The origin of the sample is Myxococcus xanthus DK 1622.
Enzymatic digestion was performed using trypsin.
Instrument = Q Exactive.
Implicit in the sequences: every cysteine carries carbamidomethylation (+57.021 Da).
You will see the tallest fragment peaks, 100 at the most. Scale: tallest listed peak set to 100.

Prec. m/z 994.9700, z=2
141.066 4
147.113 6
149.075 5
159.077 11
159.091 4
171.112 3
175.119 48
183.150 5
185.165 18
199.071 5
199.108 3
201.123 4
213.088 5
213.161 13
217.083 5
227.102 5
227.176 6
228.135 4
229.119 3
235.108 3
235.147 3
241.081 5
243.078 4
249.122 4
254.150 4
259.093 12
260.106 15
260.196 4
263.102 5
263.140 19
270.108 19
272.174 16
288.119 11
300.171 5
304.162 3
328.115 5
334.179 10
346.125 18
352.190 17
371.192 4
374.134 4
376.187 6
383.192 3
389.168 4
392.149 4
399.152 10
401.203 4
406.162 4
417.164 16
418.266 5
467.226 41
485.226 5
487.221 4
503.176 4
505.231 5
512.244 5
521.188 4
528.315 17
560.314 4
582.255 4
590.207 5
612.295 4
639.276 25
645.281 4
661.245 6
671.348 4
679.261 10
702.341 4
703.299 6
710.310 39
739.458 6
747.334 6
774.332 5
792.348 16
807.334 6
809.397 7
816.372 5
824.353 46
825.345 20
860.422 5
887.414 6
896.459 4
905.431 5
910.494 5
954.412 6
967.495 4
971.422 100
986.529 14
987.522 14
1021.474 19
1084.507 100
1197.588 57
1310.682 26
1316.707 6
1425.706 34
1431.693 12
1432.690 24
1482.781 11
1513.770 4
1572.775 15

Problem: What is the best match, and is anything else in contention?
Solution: ASEEFDLLLFNAGDYER, probability 99%

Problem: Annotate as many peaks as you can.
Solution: y1 = 175.119, y2 = 304.162, y3 = 467.226, y4 = 582.255, y5 = 639.276, y6 = 710.310, y7 = 824.353, y8 = 971.422, y9 = 1084.507, y10 = 1197.588, y11 = 1310.682, y12 = 1425.706, y13 = 1572.775, b2 = 159.077, b3 = 288.119, b4 = 417.164, b6 = 679.261, b7 = 792.348, b8 = 905.431, y7-NH3 = 807.334, y8-NH3 = 954.412, b2-H2O = 141.066, b3-H2O = 270.108, b4-H2O = 399.152, b6-H2O = 661.245, b7-H2O = 774.332, b8-H2O = 887.414, a4 = 389.168, internal SE-H2O = 199.071, internal DL-CO = 201.123, internal SE = 217.083, internal LL = 227.176, internal DL = 229.119, internal FD-CO = 235.108, internal EE-H2O = 241.081, internal EE = 259.093, internal FD = 263.102, internal SEE-H2O = 328.115, internal SEE = 346.125, internal EFD-H2O = 374.134, internal FDL = 376.187, internal EFD = 392.149, internal EEF = 406.162, internal EFDL = 505.231, internal EEFD = 521.188

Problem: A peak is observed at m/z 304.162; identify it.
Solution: Peak m/z 304.162 -> y2: the last 2 residues (ER), charge 1+.

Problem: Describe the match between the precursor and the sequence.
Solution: Theoretical m/z = 994.9654, thus error = +4.6 ppm.